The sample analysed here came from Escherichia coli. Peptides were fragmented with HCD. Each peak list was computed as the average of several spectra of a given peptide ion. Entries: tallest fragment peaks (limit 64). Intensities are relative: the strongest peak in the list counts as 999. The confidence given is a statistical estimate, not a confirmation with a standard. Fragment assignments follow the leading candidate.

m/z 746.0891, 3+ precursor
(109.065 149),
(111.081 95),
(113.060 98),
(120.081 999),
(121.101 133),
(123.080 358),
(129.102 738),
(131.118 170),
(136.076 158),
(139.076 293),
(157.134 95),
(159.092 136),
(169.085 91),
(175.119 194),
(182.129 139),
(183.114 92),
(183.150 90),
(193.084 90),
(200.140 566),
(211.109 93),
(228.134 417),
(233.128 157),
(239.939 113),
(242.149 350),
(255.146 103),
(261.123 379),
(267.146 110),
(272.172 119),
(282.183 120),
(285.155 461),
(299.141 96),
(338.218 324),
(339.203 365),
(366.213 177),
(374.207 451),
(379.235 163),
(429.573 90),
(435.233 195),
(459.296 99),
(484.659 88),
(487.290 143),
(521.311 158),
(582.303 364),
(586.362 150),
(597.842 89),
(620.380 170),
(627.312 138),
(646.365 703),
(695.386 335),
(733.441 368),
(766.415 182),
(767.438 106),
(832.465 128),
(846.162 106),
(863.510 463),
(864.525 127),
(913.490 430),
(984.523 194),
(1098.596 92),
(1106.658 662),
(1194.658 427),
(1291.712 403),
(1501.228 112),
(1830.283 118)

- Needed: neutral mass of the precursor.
  With 1.00728 as the proton mass, (m/z − 1.00728) × 3 = 2235.245 Da.

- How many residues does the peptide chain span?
  20 residues.

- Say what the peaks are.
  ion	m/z
y_1 +R	175.12
y_2 +P	272.17
y_3 +Y	435.23
y_4 +F	582.30
y_5 +L	695.39
y_6 +A	766.42
y_7 +F	913.49
y_8 +A	984.52
y_10 +PL	1194.66
y_10²⁺	597.84
y_11 +P	1291.71
y_11²⁺	646.37
b_2 +LQ	242.15
b_8	832.47
y_2-NH3	255.15
int(PLA)	282.18
int(PPLA)	379.24
immonium F	120.08
immonium Y	136.08

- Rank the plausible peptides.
    LQTGAITFLPPLAFALFYPR | near certain, 99%